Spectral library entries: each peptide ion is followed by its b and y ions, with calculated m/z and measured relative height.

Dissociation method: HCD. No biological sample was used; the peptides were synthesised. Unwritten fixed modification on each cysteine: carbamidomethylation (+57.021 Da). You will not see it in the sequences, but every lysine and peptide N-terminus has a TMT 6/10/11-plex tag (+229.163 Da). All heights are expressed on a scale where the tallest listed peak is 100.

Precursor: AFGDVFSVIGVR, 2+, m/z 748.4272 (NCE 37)
- 175.119 = 60 = y1
- 274.187 = 4 = y2
- 301.207 = 69 = b1
- 331.209 = 14 = y3
- 444.293 = 11 = y4
- 448.276 = 23 = b2
- 505.297 = 9 = b3
- 543.361 = 7 = y5
- 620.324 = 100 = b4
- 630.393 = 10 = y6
- 719.393 = 49 = b5
- 777.462 = 19 = y7
- 866.461 = 28 = b6
- 876.530 = 94 = y8
- 953.493 = 45 = b7
- 991.557 = 10 = y9
- 1048.579 = 36 = y10
- 1052.561 = 32 = b8
- 1165.646 = 16 = b9
- 1195.647 = 60 = y11
- 1222.667 = 17 = b10

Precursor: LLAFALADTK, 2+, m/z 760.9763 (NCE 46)
- 343.254 = 100 = b1
- 376.276 = 18 = y1
- 456.338 = 69 = b2
- 477.323 = 46 = y2
- 527.375 = 64 = b3
- 592.350 = 9 = y3
- 663.387 = 10 = y4
- 674.444 = 34 = b4
- 745.481 = 23 = b5
- 776.472 = 6 = y5
- 847.509 = 4 = y6
- 858.565 = 5 = b6
- 994.577 = 3 = y7
- 1044.629 = 2 = b8
- 1065.614 = 2 = y8
- 1178.698 = 1 = y9

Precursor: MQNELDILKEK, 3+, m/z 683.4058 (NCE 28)
- 361.211 = 10 = b1
- 376.276 = 14 = y1
- 431.792 = 9 = y3++
- 488.334 = 8 = y4++
- 489.269 = 4 = b2
- 505.318 = 9 = y2
- 544.876 = 100 = y5++
- 602.389 = 5 = y6++
- 603.312 = 2 = b3
- 658.931 = 14 = y7++
- 723.453 = 2 = y8++
- 732.355 = 6 = b4
- 772.450 = 11 = b9++
- 780.474 = 5 = y9++
- 836.971 = 8 = b10++
- 844.503 = 8 = y10++
- 862.576 = 4 = y3
- 960.466 = 24 = b6
- 975.660 = 2 = y4
- 1073.550 = 3 = b7
- 1186.634 = 1 = b8

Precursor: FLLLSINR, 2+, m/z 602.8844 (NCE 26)
- 175.119 = 100 = y1
- 377.239 = 75 = b1
- 489.278 = 38 = y4
- 490.323 = 62 = b2
- 715.446 = 62 = y6
- 716.491 = 62 = b4
- 803.523 = 62 = b5
- 828.530 = 88 = y7
- 916.607 = 38 = b6
- 1030.650 = 62 = b7

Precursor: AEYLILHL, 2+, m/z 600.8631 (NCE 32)
- 269.161 = 97 = y2
- 301.207 = 2 = b1
- 382.245 = 18 = y3
- 430.250 = 8 = b2
- 495.329 = 2 = y4
- 535.316 = 29 = b7++
- 593.313 = 19 = b3
- 706.397 = 69 = b4
- 771.476 = 1 = y6
- 819.481 = 100 = b5
- 932.565 = 88 = b6

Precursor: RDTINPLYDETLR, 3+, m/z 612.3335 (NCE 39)
- 175.119 = 55 = y1
- 193.639 = 4 = b1++
- 251.153 = 45 = b2++
- 301.677 = 26 = b3++
- 358.219 = 9 = b4++
- 386.271 = 5 = b1
- 389.251 = 22 = y3
- 415.240 = 100 = b5++
- 463.766 = 86 = b6++
- 501.298 = 7 = b2
- 503.764 = 5 = y8++
- 518.293 = 52 = y4
- 520.309 = 24 = b7++
- 601.840 = 7 = b8++
- 602.346 = 12 = b3
- 633.320 = 32 = y5
- 659.354 = 28 = b9++
- 715.430 = 7 = b4
- 723.875 = 8 = b10++
- 774.399 = 2 = b11++
- 796.384 = 61 = y6
- 829.473 = 29 = b5
- 909.468 = 16 = y7
- 1006.520 = 22 = y8
- 1039.610 = 3 = b7
- 1120.563 = 3 = y9

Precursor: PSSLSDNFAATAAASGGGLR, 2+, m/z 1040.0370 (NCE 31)
- 175.119 = 14 = y1
- 402.246 = 3 = y4
- 414.255 = 17 = b2
- 459.267 = 5 = y5
- 501.287 = 23 = b3
- 546.299 = 9 = y6
- 614.371 = 28 = b4
- 617.337 = 9 = y7
- 688.374 = 12 = y8
- 701.403 = 14 = b5
- 759.411 = 13 = y9
- 816.430 = 87 = b6
- 860.458 = 19 = y10
- 930.473 = 21 = b7
- 931.496 = 26 = y11
- 1002.533 = 27 = y12
- 1077.541 = 22 = b8
- 1148.578 = 28 = b9
- 1149.601 = 22 = y13
- 1219.616 = 22 = b10
- 1263.644 = 100 = y14
- 1320.663 = 12 = b11
- 1378.671 = 16 = y15
- 1391.700 = 13 = b12
- 1462.738 = 14 = b13
- 1465.703 = 41 = y16
- 1533.775 = 10 = b14
- 1578.787 = 15 = y17
- 1620.807 = 5 = b15
- 1665.819 = 14 = y18
- 1677.828 = 4 = b16
- 1752.851 = 10 = y19
- 1904.955 = 9 = b19

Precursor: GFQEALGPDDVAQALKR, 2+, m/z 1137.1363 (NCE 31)
- 175.119 = 29 = y1
- 287.192 = 12 = b1
- 434.260 = 20 = b2
- 532.377 = 11 = y2
- 562.319 = 26 = b3
- 565.348 = 6 = y8++
- 645.461 = 7 = y3
- 671.388 = 4 = y10++
- 691.361 = 64 = b4
- 699.899 = 10 = y11++
- 716.498 = 13 = y4
- 756.441 = 5 = y12++
- 762.398 = 71 = b5
- 791.959 = 14 = y13++
- 844.557 = 10 = y5
- 856.481 = 4 = y14++
- 875.482 = 95 = b6
- 920.510 = 6 = y15++
- 932.504 = 43 = b7
- 994.044 = 7 = y16++
- 1014.662 = 90 = y7
- 1050.080 = 19 = b16++
- 1129.689 = 100 = y8
- 1144.584 = 60 = b9
- 1259.611 = 70 = b10
- 1341.769 = 34 = y10
- 1358.679 = 7 = b11
- 1398.790 = 75 = y11
- 1429.716 = 6 = b12
- 1511.874 = 24 = y12
- 1557.775 = 4 = b13
- 1582.911 = 22 = y13
- 1711.954 = 8 = y14
- 1741.896 = 3 = b15